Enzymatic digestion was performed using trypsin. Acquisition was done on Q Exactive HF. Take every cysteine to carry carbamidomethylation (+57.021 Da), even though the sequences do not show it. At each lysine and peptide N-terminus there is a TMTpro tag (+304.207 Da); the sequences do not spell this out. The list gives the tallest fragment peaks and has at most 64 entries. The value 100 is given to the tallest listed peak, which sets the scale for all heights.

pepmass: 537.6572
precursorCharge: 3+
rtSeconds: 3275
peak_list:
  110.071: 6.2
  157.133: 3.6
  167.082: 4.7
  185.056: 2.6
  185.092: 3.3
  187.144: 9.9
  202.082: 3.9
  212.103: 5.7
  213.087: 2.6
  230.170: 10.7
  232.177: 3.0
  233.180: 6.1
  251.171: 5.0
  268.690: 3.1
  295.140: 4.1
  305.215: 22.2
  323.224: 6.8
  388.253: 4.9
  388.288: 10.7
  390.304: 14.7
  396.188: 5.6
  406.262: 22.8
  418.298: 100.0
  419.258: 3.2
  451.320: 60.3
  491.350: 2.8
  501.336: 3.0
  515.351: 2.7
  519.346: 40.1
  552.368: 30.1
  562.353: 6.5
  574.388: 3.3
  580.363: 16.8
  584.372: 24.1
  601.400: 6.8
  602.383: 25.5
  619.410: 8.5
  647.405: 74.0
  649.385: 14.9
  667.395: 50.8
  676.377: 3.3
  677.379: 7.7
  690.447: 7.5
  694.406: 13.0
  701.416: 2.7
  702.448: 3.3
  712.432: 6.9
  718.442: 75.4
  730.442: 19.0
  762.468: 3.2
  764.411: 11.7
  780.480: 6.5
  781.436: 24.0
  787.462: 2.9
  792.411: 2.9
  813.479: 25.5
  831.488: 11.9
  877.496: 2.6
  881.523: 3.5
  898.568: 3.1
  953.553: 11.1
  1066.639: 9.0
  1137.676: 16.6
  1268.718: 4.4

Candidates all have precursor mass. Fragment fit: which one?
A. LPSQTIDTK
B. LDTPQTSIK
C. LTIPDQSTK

It's A: LPSQTIDTK.

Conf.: 99%
Matched peaks: 167.08 PS-H2O internal | 185.09 PS internal | 305.22 tag ion | 390.30 a1 | 418.30 b1 | 451.32 y1 | 515.35 b2 | 552.37 y2 | 574.39 a3 | 584.37 b3-H2O | 602.38 b3 | 649.39 y3-H2O | 667.40 y3 | 702.45 a4 | 712.43 b4-H2O | 730.44 b4 | 762.47 y4-H2O | 780.48 y4 | 813.48 b5-H2O | 831.49 b5 | 881.52 y5